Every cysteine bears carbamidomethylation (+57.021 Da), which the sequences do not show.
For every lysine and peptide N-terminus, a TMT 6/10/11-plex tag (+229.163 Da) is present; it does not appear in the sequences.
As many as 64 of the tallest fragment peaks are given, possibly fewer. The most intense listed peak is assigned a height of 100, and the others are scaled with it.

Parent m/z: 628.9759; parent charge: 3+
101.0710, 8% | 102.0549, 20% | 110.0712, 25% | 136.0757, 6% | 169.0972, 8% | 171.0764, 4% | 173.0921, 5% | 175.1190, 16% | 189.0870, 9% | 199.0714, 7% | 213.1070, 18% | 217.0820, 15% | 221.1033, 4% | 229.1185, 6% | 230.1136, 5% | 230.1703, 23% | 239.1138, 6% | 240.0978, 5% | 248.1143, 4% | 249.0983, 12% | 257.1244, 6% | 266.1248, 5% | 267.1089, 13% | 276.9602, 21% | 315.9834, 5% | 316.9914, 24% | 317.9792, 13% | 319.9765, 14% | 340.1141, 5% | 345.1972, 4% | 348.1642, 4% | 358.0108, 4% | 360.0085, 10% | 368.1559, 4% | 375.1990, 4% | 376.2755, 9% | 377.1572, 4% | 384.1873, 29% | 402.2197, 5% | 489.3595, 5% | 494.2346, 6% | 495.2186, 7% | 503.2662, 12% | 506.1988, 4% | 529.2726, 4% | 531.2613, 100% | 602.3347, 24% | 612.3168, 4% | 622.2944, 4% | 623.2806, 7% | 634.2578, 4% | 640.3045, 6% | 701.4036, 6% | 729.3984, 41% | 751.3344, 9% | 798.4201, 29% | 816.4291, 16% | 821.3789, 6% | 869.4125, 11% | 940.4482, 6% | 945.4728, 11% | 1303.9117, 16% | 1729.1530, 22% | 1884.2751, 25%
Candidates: {"DGEVVSEATQQQHEV": "very strong, 99%"}
Modified residues: only the fixed ones; Monoisotopic mass: 1883.9064 Da; Explained intensity: 62%; Bonds covered: 9 of 14; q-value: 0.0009; Protein: Desmin (DES, P17661); Organism: Homo sapiens; Specificity: one end was not made by the enzyme
Ion assignments: 531.2613 = b3, 729.3984 = b5, 798.4201 = b6-18, 384.1873 = y3, 110.0712 = H immonium, 230.1703 = whole tag, 102.0549 = E immonium, 816.4291 = b6, 217.0820 = int(SE), 267.1089 = int(HE), 503.2662 = a3, 249.0983 = int(HE-18), 945.4728 = b7, 869.4125 = y7, 751.3344 = y6-17, 189.0870 = int(SE-28), 101.0710 = Q immonium, 199.0714 = int(SE-18), 495.2186 = y4-17, 623.2806 = y5-17, 257.1244 = int(QQ), 229.1185 = y2-18, 239.1138 = int(HE-28), 494.2346 = y4-18, 640.3045 = y5, 701.4036 = a5, 940.4482 = y8, 230.1136 = int(TQ), 173.0921 = int(AT), 266.1248 = int(QH), 402.2197 = b2, 622.2944 = y5-18, 345.1972 = b1, 612.3168 = b4-18, 248.1143 = y4-17(2+)

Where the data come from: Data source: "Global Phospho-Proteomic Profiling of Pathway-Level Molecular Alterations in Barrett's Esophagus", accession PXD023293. This one is from Homo sapiens. Conditions of this sample: material: esophageal biopsy; multiplexed: Barrett's esophagus, paired adjacent normal and non-Barrett's control biopsies. Protein cleavage by trypsin. Instrument of acquisition: Q Exactive HF-X. Processing: isotope clusters collapsed and converted to charge 1; other peaks left as measured.